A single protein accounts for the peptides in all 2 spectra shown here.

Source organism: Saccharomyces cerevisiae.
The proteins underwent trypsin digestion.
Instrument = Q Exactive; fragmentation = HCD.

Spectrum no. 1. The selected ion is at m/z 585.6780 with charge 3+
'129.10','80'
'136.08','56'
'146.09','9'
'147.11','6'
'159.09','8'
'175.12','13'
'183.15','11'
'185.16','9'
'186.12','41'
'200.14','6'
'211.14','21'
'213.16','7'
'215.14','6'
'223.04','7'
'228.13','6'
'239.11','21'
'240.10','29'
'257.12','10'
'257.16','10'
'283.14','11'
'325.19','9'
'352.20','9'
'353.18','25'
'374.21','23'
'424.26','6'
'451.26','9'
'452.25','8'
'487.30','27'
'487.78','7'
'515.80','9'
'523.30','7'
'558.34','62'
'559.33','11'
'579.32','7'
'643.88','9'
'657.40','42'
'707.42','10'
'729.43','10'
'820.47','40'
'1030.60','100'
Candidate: QQIVAGKPLYVAIAQR (very strong)
Assignments:
- imm(Y), 136.08
- y1, 175.12
- internal PL-28, 183.15
- internal IV-28, 185.16
- internal GK, 186.12
- internal PL, 211.14
- internal IV, 213.16
- internal VAG, 228.13
- b2-18, 239.11
- b2-17, 240.10
- b2, 257.12
- internal AGK, 257.16
- b3-18, 352.20
- b3-17, 353.18
- y3, 374.21
- b4-18, 451.26
- b4-17, 452.25
- y4, 487.30
- y9(2+), 515.80
- y5, 558.34
- b6-18, 579.32
- y12(2+), 643.88
- y6, 657.40
- b7-18, 707.42
- y7, 820.47
- y9, 1030.60

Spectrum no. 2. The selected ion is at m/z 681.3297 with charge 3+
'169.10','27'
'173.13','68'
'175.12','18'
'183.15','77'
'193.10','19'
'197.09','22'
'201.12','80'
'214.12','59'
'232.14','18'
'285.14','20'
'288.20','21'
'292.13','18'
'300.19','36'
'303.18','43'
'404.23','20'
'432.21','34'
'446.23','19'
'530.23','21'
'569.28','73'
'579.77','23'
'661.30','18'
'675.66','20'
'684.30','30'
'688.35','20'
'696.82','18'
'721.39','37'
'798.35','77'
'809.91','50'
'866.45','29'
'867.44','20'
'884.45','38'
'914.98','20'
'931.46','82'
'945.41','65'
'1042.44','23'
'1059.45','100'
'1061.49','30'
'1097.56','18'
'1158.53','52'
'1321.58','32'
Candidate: KTSLGYAYVNFNDHEAGR (very strong)
Assignments:
- internal SL-28, 173.13
- y1, 175.12
- internal SL, 201.12
- internal VN, 214.12
- y2, 232.14
- y5(2+), 285.14
- internal GYA, 292.13
- y3, 303.18
- y4, 432.21
- y9(2+), 530.23
- y5, 569.28
- y10(2+), 579.77
- y11(2+), 661.30
- parent-17(3+), 675.66
- y6, 684.30
- y12(2+), 696.82
- b7, 721.39
- y7, 798.35
- b8, 884.45
- y8, 945.41
- y9-17, 1042.44
- y9, 1059.45
- b10, 1097.56
- y10, 1158.53
- y11, 1321.58

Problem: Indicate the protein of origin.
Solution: Polyadenylate-binding protein, cytoplasmic and nuclear (PAB1, P04147).

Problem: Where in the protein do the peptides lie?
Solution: KTSLGYAYVNFNDHEAGR (76-93), QQIVAGKPLYVAIAQR (384-399).

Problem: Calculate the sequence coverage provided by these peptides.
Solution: The coverage comes to 34 of 577 residues, or 6%.